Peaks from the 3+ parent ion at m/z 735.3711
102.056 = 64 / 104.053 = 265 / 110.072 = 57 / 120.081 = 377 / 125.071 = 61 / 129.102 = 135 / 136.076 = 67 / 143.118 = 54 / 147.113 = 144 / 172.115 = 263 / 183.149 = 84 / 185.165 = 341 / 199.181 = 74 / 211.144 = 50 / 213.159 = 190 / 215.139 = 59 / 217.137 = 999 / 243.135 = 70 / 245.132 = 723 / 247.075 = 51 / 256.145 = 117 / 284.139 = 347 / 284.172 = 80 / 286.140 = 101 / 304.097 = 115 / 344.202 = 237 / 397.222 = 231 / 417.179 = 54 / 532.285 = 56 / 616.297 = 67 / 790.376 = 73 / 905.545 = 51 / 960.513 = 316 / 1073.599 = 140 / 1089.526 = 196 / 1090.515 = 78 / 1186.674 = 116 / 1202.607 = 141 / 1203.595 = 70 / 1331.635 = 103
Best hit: none found
Neutral mass: 2203.091 Da

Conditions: This one is from Bacillus subtilis subsp. subtilis str. 168. Sample details: strain: 168. The protein sample was treated with trypsin for digestion. Which instrument? Q Exactive.